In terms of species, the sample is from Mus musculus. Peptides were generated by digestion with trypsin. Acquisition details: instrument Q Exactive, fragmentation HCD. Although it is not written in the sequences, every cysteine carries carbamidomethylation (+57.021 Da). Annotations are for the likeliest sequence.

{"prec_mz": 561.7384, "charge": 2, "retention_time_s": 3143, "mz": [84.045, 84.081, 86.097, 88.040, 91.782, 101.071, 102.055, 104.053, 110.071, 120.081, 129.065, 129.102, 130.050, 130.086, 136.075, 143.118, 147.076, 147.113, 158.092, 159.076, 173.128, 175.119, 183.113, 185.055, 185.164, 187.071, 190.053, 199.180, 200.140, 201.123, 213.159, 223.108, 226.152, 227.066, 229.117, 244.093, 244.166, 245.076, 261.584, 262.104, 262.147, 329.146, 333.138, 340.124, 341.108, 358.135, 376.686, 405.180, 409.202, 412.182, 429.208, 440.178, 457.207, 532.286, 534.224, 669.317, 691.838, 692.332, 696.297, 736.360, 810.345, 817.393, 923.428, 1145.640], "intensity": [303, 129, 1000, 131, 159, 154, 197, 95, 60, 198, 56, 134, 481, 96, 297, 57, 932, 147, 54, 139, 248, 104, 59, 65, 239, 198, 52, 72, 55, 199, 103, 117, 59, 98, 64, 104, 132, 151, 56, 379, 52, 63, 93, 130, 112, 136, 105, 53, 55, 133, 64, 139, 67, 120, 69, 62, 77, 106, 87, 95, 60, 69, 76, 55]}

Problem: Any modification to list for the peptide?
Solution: No modification to report.

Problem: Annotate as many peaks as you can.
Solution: imm. E-H2O (84.045) | imm. D (88.040) | a1 (101.071) | imm. E (102.055) | imm. F (120.081) | y1-H2O (129.065) | y1-NH3 (130.050) | y1 (147.076) | y2-H2O (244.093) | y2-NH3 (245.076) | y2 (262.104) | internal NDV (329.146) | y3 (333.138) | b3-H2O (340.124) | b3-NH3 (341.108) | b3 (358.135) | a4 (429.208) | b4-NH3 (440.178) | b4 (457.207)

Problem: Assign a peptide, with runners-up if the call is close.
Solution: QNDVFGEADQ
Confidence: very high

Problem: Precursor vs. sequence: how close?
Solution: Calculated m/z: 561.7385; error: -0.3 ppm.

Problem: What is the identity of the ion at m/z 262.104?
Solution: That peak, m/z 262.104, is y2: the last 2 residues (DQ), charge 1+.

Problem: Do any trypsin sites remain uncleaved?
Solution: There are none.

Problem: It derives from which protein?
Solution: Rab GDP dissociation inhibitor alpha (Gdi1, P50396), residues 438 to 447.